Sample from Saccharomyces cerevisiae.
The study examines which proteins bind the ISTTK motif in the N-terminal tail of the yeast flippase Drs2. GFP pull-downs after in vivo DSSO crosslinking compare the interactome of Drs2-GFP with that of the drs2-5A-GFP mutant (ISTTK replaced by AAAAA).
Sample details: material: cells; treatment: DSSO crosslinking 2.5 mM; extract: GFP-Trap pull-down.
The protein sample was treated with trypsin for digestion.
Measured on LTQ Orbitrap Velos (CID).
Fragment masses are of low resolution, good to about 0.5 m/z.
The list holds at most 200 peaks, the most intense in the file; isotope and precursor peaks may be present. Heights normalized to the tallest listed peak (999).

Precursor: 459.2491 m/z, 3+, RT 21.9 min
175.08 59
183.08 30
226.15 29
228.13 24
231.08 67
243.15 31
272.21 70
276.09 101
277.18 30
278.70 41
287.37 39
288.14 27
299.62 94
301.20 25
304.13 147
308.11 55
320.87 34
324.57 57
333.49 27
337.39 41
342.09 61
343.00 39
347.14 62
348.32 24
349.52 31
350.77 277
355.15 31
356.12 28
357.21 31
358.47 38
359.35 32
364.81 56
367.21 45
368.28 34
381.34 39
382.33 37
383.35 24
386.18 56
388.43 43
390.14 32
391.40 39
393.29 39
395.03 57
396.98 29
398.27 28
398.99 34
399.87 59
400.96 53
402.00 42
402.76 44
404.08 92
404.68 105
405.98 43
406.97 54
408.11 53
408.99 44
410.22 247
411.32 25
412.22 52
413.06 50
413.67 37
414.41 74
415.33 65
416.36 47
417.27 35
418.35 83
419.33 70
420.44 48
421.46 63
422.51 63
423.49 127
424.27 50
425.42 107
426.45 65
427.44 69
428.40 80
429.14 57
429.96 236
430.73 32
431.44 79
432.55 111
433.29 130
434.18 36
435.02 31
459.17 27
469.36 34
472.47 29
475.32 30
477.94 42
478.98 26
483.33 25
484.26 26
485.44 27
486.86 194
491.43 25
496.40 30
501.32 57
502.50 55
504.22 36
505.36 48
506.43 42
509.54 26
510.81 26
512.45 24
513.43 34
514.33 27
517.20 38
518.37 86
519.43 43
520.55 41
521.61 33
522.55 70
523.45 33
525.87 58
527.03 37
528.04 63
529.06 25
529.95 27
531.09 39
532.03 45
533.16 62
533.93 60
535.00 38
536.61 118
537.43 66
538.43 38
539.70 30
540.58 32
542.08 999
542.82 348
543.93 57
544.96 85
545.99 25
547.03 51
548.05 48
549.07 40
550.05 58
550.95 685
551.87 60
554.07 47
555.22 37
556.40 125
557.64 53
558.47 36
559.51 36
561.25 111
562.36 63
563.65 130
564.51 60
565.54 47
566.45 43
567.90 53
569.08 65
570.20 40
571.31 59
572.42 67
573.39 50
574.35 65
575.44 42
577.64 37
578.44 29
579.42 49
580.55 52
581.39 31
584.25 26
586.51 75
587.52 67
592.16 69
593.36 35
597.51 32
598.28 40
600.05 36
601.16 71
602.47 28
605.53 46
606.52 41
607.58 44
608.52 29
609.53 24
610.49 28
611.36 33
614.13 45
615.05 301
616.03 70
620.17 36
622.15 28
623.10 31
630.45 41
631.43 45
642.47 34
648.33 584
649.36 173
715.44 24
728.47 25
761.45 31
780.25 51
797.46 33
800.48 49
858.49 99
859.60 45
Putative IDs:
#1 FKQNPISKEER | 99%
Formula: C60H98N18O19 | Mass error: -0.1 ppm | Share of listed intensity explained: 25% | Protein match: Rab GDP-dissociation inhibitor (GDI1, P39958) | Location: 60-70 | Protein's organism: Saccharomyces cerevisiae | Observed mass: 1374.725 Da
Peaks accounted for: 550.95 [y9²⁺], 648.33 [y5], 615.05 [y10²⁺], 410.22 [y10³⁺], 429.96 [y7²⁺], 486.86 [y8²⁺], 649.36 [y5+i], 304.13 [y2], 433.29 [y3], 536.61 [b9²⁺], 561.25 [y4], 276.09 [b2], 858.49 [y7], 404.08 [b3], 518.37 [b4], 859.60 [y7+i], 434.18 [y3+i]